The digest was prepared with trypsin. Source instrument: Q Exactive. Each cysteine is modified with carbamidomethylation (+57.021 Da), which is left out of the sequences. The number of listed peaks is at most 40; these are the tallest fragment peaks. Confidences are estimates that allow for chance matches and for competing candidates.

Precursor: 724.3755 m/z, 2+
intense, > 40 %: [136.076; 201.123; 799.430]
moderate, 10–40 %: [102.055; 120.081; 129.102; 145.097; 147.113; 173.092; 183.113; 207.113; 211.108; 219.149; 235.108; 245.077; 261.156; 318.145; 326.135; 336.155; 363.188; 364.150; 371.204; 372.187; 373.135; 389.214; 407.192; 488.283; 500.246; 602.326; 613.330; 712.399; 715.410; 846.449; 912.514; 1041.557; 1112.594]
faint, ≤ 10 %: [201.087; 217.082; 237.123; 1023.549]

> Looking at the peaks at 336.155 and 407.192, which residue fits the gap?
For a gap of 71.037, the match is alanine (A), with residue mass 71.037.

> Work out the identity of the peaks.
147.113: y1 +K, 363.188: y3 +SE, 500.246: y4 +H, 613.330: y5 +L, 712.399: y6 +V, 799.430: y7 +S, 912.514: y8 +L, 1041.557: y9 +E, 1112.594: y10 +A, 173.092: b2 +AT, 336.155: b3 +Y, 407.192: b4 +A, 129.102: y1-H2O, 1023.549: y9-H2O, 318.145: b3-H2O, 145.097: a2, 183.113: internal-LS-H2O, 201.087: internal-AE, 201.123: internal-LS, 207.113: internal-YA-CO, 217.082: internal-SE, 235.108: internal-YA, 364.150: internal-YAE, 102.055: imm. E, 136.076: imm. Y

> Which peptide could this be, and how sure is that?
* ATYAELSVLHSEK 99%

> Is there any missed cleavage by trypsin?
No missed cleavages.

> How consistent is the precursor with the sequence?
Expected m/z 724.3750; deviation +0.7 ppm.

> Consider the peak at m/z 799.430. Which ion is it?
The signal at m/z 799.430 is annotated y7: the last 7 residues (SVLHSEK), charge 1+.